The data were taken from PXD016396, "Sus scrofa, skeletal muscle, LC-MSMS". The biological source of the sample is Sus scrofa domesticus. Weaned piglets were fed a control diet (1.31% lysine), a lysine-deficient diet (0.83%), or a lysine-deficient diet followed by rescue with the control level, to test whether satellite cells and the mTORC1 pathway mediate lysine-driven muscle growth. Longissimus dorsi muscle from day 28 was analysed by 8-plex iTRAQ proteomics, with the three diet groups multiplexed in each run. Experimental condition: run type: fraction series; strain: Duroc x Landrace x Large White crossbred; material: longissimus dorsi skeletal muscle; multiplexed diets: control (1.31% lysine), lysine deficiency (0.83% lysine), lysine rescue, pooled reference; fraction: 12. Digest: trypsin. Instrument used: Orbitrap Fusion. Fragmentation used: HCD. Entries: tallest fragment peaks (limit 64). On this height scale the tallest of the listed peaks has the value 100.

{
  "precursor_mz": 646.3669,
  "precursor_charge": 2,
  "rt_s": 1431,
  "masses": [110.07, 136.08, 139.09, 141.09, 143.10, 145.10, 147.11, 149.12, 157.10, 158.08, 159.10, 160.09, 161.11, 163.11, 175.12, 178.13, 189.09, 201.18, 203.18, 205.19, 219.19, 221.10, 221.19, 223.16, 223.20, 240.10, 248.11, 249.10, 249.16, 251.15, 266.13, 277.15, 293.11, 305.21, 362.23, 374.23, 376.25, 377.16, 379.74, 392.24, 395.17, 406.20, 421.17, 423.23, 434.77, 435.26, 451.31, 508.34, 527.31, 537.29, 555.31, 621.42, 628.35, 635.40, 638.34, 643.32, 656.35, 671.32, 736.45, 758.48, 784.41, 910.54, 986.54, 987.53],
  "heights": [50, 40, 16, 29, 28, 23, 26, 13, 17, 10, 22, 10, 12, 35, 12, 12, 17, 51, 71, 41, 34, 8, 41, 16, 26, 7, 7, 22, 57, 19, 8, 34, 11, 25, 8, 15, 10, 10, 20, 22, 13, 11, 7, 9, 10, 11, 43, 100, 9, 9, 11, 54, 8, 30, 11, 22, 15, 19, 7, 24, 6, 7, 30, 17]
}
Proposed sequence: LYEQHLGK[+304.2054]
Conf.: firm, 99%
Also possible: none close
Mods: an iTRAQ 8-plex tag on K8 | Chemical formula: C52[13C]7H94N15[15N]O16 | Monoisotopic mass: 1290.7239 Da | Intensity explained: 37% | Bonds covered: 6 of 7 | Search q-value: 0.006
What each peak is: y2 = 508.34, a2 = 249.16, y3 = 621.42, H immonium = 110.07, y1 = 451.31, Y immonium = 136.08, b2 = 277.15, y4 = 758.48, a5 = 643.32, y4++ = 379.74, b5 = 671.32, internal EQH = 395.17, y5-NH3++ = 435.26, b3 = 406.20, internal EQH-H2O = 377.16, internal YEQ = 421.17, b6 = 784.41